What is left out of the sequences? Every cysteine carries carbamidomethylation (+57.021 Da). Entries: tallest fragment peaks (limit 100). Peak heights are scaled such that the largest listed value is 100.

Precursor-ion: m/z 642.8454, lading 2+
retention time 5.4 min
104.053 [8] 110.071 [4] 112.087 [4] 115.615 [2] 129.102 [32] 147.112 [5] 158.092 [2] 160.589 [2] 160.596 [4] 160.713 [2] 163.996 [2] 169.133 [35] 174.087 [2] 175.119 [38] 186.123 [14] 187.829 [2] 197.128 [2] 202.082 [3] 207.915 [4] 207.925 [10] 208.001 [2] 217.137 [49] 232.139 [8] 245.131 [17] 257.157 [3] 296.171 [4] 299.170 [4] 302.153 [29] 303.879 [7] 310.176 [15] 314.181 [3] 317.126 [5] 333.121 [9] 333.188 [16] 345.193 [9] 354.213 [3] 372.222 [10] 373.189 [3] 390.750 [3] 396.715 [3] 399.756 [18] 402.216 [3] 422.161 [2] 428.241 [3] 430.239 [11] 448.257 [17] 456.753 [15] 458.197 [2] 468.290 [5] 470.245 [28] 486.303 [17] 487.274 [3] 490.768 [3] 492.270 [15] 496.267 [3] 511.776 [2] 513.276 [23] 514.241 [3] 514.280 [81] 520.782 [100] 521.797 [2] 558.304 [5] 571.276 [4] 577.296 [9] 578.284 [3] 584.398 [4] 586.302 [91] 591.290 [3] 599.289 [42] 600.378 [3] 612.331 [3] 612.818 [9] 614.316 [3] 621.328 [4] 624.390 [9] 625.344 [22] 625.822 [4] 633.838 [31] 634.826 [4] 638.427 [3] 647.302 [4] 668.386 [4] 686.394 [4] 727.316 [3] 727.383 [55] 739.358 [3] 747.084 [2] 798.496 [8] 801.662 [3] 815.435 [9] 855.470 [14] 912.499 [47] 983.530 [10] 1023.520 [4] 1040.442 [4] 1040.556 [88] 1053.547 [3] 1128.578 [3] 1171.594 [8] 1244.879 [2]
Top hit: LMGAGKKEHTGR [confident, 99%]
Modified residues: none
Precursor mass error: -0.5 ppm
Matched intensity: 63%
Bonds covered: 11 of 11
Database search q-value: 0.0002
Protein's organism: Homo sapiens
Measured neutral mass: 1283.676 Da
Order taken from the database: none
Matched peaks:
| m/z | ion |
|---|---|
| 104.05 | immonium M |
| 110.07 | immonium H |
| 112.09 | immonium R-NH3 |
| 158.09 | y1-NH3 |
| 175.12 | y1 |
| 186.12 | int. GK |
| 217.14 | a2 |
| 232.14 | y2 |
| 245.13 | b2 |
| 257.16 | int. AGK |
| 302.15 | b3 |
| 314.18 | int. GAGK |
| 317.13 | int. MGAG |
| 333.19 | y3 |
| 345.19 | a4 |
| 373.19 | b4 |
| 428.24 | y7 2+ |
| 456.75 | y8 2+ |
| 470.25 | y4 |
| 492.27 | y9 2+ |
| 511.78 | y10-H2O 2+ |
| 520.78 | y10 2+ |
| 558.30 | b6 |
| 577.30 | y11-H2O 2+ |
| 586.30 | y11 2+ |
| 599.29 | y5 |
| 633.84 | parent-H2O 2+ |
| 668.39 | b7-H2O |
| 686.39 | b7 |
| 727.38 | y6 |
| 815.44 | b8 |
| 855.47 | y7 |
| 912.50 | y8 |
| 983.53 | y9 |
| 1023.52 | y10-NH3 |
| 1040.56 | y10 |
| 1053.55 | b10 |
| 1171.59 | y11 |

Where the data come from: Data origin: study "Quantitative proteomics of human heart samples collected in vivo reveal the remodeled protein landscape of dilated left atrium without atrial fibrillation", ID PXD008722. The material is from Homo sapiens. Sample details: material: right atrium biopsy; clinical group: mitral valve regurgitation; fraction: 3. The proteins underwent trypsin digestion. Recorded with HCD fragmentation (instrument: Q Exactive).